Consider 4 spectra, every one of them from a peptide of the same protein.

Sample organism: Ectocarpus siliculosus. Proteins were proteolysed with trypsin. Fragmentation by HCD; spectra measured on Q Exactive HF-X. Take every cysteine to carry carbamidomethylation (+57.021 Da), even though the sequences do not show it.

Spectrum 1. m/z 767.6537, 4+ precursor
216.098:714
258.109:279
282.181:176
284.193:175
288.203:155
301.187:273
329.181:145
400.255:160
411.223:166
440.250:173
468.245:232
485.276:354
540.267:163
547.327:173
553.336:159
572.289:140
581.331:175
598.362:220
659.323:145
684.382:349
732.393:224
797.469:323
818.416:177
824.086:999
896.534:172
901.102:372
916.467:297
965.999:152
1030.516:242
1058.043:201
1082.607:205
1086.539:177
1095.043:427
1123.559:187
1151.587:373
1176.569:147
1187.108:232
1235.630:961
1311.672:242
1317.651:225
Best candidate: IGVTNIPAIEEVNMFKNDGEVIHFVGPK, probability 0.99
Marked peaks:
- y3, 301.187
- y4, 400.255
- y5, 547.327
- y6, 684.382
- y7, 797.469
- y8, 896.534
- y10, 1082.607
- y12, 1311.672
- y16++, 916.467
- y17++, 965.999
- y18++, 1030.516
- y19++, 1095.043
- y20++, 1151.587
- y21++, 1187.108
- y22++, 1235.630
- y22+++, 824.086
- b5, 485.276
- b6, 598.362
- b20++, 1086.539
- y8-NH3++, 440.250
- b5-NH3, 468.245
- b6-NH3, 581.331
- internal TN, 216.098
- internal IPA, 282.181
- internal TNI, 329.181
- internal PAIE, 411.223
- internal PAIEE, 540.267

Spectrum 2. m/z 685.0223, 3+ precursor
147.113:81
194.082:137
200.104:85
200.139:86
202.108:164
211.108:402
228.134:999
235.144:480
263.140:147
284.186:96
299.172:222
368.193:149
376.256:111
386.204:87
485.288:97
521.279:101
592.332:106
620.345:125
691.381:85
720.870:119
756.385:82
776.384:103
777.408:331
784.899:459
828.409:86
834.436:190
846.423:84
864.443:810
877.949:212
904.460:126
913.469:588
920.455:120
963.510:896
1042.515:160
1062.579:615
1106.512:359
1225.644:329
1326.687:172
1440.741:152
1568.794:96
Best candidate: VQASVGANTYVVSGQSETKK, probability 0.99
Marked peaks:
- y1, 147.113
- y3, 376.256
- y5, 592.332
- y7, 777.408
- y8, 864.443
- y9, 963.510
- y10, 1062.579
- y11, 1225.644
- y12, 1326.687
- y13, 1440.741
- y13++, 720.870
- y14++, 756.385
- y15, 1568.794
- y15++, 784.899
- y16++, 834.436
- y17++, 877.949
- y18++, 913.469
- b2, 228.134
- b3, 299.172
- b4, 386.204
- y15-NH3++, 776.384
- y18-H2O++, 904.460
- b2-NH3, 211.108
- b4-H2O, 368.193
- a2, 200.139
- internal QA, 200.104
Likely interfering peptide: VYGEDNAVQM(+15.99)VK, 2+, precursor 684.83. Ions: b2 263.140, y4 521.279, y5 620.345, y6 691.381, y8 920.455, y10 1106.512

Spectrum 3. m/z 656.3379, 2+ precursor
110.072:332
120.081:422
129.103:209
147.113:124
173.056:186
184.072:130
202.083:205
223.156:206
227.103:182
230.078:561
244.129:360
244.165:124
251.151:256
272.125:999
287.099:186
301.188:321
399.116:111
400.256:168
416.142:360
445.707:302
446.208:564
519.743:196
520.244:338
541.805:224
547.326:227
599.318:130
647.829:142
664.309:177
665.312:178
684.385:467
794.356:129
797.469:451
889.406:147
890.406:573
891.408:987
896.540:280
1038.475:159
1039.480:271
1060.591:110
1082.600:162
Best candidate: NDGEVIHFVGPK, probability 0.99
Marked peaks:
- y1, 147.113
- y2, 244.165
- y3, 301.188
- y4, 400.256
- y5, 547.326
- y6, 684.385
- y7, 797.469
- y8, 896.540
- y10, 1082.600
- y10++, 541.805
- y11++, 599.318
- b2, 230.078
- b3, 287.099
- b4, 416.142
- y1-H2O, 129.103
- b4-NH3, 399.116
- a2, 202.083
- precursor-NH3++, 647.829
- internal DG, 173.056
- internal IH-CO, 223.156
- internal IH, 251.151
- imm H, 110.072
- imm F, 120.081

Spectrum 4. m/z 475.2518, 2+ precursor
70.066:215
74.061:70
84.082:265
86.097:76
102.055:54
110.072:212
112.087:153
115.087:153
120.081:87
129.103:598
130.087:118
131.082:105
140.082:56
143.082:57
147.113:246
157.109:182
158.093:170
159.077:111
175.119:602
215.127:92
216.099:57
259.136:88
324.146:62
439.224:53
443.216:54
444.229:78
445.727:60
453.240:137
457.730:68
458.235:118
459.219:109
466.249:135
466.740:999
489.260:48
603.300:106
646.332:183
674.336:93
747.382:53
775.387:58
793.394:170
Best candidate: RFGGANATR, probability 0.99
Marked peaks:
- y1, 175.119
- y7, 646.332
- y8, 793.394
- b5, 489.260
- b6, 603.300
- b7, 674.336
- b8, 775.387
- y1-H2O, 157.109
- y1-NH3, 158.093
- y2-NH3, 259.136
- y4-NH3, 444.229
- precursor-H2O++, 466.249
- precursor-NH3++, 466.740
- imm T, 74.061
- imm R-NH3, 112.087
- imm F, 120.081

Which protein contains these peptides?
Nascent polypeptide-associated complex subunit beta (Esi_0063_0123, D7G5C4).

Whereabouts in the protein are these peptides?
RFGGANATR (11-19), IGVTNIPAIEEVNMFKNDGEVIHFVGPK (48-75), NDGEVIHFVGPK (64-75), VQASVGANTYVVSGQSETKK (76-95).

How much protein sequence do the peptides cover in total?
A total of 57 of 148 residues (39%).